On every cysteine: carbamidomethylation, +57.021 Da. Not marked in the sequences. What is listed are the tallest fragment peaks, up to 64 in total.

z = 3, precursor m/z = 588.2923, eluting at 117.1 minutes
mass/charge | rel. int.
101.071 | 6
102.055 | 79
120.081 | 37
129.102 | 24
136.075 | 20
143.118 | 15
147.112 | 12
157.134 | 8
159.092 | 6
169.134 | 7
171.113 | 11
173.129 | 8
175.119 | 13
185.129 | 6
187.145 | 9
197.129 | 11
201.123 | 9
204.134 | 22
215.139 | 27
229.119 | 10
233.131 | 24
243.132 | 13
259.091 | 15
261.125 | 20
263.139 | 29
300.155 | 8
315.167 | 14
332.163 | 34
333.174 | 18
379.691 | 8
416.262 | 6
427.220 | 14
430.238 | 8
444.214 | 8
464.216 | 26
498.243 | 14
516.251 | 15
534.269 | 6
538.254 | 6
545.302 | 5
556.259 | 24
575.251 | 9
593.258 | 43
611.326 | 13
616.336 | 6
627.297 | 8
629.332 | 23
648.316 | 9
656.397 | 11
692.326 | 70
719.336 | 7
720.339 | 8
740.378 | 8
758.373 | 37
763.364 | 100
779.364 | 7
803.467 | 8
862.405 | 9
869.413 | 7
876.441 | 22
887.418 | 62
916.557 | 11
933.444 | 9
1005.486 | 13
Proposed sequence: M(ox)IAPSLEEIAVEMEGK
ID confidence: almost certain
Chemical formula: C75H127N17O27S2
Error: +1.2 ppm
Share of listed intensity explained: 75%
Bond coverage: 13 of 15
Neutral mass: 1761.855 Da
Order not shown by the fragments: M1-I2, P4-S5
Peaks accounted for: 147.112 (y1); 204.134 (y2); 333.174 (y3); 464.216 (y4); 593.258 (y5); 692.326 (y6); 763.364 (y7); 876.441 (y8); 1005.486 (y9); 261.125 (b2); 332.163 (b3); 516.251 (b5); 629.332 (b6); 758.373 (b7); 887.418 (b8); 129.102 (y1-H2O); 315.167 (y3-H2O); 575.251 (y5-H2O); 197.129 (b2-CH4SO); 611.326 (b6-H2O); 869.413 (b8-H2O); 233.131 (a2); 143.118 (int(AV-CO)); 157.134 (int(IA-CO)); 171.113 (int(AV)); 173.129 (int(SL-CO)); 185.129 (int(IA)); 201.123 (int(SL)); 215.139 (int(LE-CO)); 229.119 (int(VE)); 243.132 (int(LE)); 259.091 (int(EE)); 300.155 (int(AVE)); 427.220 (int(PSLE)); 556.259 (int(PSLEE)); 102.055 (immonium E)

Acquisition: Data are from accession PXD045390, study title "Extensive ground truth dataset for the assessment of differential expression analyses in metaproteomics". Protein digestion was performed with trypsin. Spectra were acquired by HCD fragmentation; the instrument was Orbitrap Exploris 480.